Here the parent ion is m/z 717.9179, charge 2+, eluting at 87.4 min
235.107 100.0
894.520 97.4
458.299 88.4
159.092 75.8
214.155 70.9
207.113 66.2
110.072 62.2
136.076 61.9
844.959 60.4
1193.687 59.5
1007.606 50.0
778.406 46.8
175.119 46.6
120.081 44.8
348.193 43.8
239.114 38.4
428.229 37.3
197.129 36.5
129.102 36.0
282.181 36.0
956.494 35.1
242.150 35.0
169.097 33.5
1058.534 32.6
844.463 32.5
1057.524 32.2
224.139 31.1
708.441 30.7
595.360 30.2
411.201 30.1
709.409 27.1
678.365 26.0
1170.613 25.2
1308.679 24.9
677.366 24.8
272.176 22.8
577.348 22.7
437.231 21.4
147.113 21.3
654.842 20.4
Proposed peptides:
1. QLWIWLHPTLK	near certain
PTMs: none
Monoisotopic mass: 1433.8183 Da
Mass error: +2.0 ppm
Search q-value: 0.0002
Protein match: Ribonucleases P/MRP protein subunit POP1 (POP1, Q99575)
Taxon: Homo sapiens
Observed mass: 1433.821 Da
Ion assignments: 110.072 is immonium H, 129.102 is y(1)-H2O, 147.113 is y(1), 159.092 is immonium W, 214.155 is a(2), 224.139 is b(2)-H2O, 242.150 is b(2), 411.201 is b(3)-NH3, 428.229 is b(3), 437.231 is internal WLH, 458.299 is y(4), 577.348 is y(5)-H2O, 595.360 is y(5), 708.441 is y(6), 709.409 is parent-NH3++, 894.520 is y(7), 1007.606 is y(8), 1193.687 is y(9)

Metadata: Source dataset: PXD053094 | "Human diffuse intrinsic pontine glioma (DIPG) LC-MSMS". The sample was sourced from Homo sapiens. Sample details: material: anti-Flag immunoprecipitate from whole-cell lysate; extract: Flag affinity pull-down, SDS-PAGE gel bands. Digestion was done with trypsin. Instrument and fragmentation method: Q Exactive HF, HCD.